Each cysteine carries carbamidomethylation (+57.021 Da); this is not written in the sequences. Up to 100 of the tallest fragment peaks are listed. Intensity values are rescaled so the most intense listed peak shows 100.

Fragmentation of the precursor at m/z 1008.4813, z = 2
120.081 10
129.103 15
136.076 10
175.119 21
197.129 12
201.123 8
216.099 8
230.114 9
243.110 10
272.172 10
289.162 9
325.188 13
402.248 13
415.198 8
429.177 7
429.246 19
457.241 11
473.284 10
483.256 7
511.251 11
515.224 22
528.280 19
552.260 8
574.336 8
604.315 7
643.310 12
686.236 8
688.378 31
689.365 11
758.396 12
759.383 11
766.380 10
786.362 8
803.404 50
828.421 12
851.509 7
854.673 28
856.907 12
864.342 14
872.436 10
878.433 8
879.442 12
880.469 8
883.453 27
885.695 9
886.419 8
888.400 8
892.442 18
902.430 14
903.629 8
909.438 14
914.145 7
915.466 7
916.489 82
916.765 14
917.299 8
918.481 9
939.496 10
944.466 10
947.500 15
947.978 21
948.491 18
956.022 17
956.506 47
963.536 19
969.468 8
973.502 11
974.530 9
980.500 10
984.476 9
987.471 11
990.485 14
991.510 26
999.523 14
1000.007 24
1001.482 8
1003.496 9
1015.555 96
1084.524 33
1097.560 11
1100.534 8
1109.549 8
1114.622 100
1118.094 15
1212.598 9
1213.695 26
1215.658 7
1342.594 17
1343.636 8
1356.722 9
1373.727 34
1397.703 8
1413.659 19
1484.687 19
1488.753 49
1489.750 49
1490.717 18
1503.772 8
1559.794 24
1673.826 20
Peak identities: 175.119 is y1+, 272.172 is y2+, 758.396 is y6+, 872.436 is y7+, 987.471 is y8+, 1084.524 is y9+, 1212.598 is y10+, 216.099 is b3+, 604.315 is b7+, 969.468 is y8-H2O+, 892.442 is y16-NH3++, 120.081 is imm. F
Ranking:
* SGALGFAAEQPDNPQNFPR | good, 90%
Calculated mass: 2014.9497 Da
Bond coverage: 9 of 18
Neutral mass: 2014.948 Da
Order not fixed by the main ion series: S1-A3, L4-A7, A8-E9, P14-F17

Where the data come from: The proteins were cleaved with trypsin. The instrument was LTQ Orbitrap Elite, and the fragmentation method was HCD.